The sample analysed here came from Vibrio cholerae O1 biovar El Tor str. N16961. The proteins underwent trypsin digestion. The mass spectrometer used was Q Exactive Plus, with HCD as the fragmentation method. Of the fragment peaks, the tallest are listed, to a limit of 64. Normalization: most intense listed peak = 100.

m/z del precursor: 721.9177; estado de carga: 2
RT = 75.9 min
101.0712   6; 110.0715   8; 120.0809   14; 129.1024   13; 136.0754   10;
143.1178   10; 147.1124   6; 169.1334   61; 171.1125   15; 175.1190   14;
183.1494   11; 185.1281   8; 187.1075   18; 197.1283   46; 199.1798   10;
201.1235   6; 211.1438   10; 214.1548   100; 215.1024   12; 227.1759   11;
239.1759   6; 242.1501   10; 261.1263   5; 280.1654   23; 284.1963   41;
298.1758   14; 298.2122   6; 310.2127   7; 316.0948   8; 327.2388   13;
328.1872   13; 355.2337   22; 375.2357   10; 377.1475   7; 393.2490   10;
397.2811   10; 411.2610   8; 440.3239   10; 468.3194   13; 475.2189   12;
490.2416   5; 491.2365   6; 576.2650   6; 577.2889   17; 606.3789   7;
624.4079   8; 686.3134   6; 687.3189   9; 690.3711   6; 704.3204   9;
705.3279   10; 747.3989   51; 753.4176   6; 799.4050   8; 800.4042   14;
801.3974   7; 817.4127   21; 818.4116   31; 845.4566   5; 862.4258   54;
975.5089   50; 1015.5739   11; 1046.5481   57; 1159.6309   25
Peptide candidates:
1) GIILALDGLSDTVR, probability 99%
Modified residues: none | Bonds covered: 10 of 13 | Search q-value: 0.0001 | Protein match: Ferrous iron transport protein A (VC_2078, Q9KQC2) | Species: Vibrio cholerae | Precursor neutral mass: 1441.821 Da
Interpreted peaks: y1 (175.1190); y3 (375.2357); y5 (577.2889); y6 (690.3711); y7 (747.3989); y8 (862.4258); y9 (975.5089); y10 (1046.5481); y11 (1159.6309); b2 (171.1125); b3 (284.1963); b4 (397.2811); b5 (468.3194); a2 (143.1178); a5 (440.3239); ILA internal (298.2122)